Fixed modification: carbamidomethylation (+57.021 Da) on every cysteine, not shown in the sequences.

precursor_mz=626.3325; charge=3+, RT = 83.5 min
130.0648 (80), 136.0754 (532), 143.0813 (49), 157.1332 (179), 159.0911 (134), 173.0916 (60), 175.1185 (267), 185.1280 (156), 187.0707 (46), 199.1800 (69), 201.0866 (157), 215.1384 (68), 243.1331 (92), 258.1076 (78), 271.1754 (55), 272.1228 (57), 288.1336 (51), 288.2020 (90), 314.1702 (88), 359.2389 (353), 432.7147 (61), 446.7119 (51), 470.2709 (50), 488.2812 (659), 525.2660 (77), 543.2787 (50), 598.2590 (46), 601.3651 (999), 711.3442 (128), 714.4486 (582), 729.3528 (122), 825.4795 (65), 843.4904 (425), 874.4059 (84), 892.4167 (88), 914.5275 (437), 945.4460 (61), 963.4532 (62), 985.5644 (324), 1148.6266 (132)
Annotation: 175.1185: y(1); 288.2020: y(2); 359.2389: y(3); 488.2812: y(4); 601.3651: y(5); 714.4486: y(6); 843.4904: y(7); 914.5275: y(8); 985.5644: y(9); 1148.6266: y(10); 185.1280: b(2); 543.2787: b(6); 729.3528: b(7); 892.4167: b(8); 963.4532: b(9); 271.1754: y(2)-17; 470.2709: y(4)-18; 825.4795: y(7)-18; 525.2660: b(6)-18; 711.3442: b(7)-18; 874.4059: b(8)-18; 945.4460: b(9)-18; 157.1332: a(2); 143.0813: int(AA); 173.0916: int(AT); 187.0707: int(GE); 201.0866: int(EA); 215.1384: int(EI-28); 243.1331: int(EI); 258.1076: int(AGE); 272.1228: int(AAE); 288.1336: int(TW); 314.1702: int(AEI); 136.0754: imm Y; 159.0911: imm W
Possible sequences:
  LAGEATWYAAEIIEALR 99%
PTMs: none; Error: +1.4 ppm; Bond coverage: 12 of 16; Order not shown by the fragments: L1-A2, G3-T6

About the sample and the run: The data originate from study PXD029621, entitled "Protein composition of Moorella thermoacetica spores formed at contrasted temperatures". organism=Moorella thermoacetica ATCC 39073. Sample details: strain: ATCC 39073; material: spores; treatment: sporulation at 55 °C; medium: meat liver agar; extract: total spore protein extract. Digest: trypsin. Spectra were acquired by HCD fragmentation; the instrument was Exactive Plus.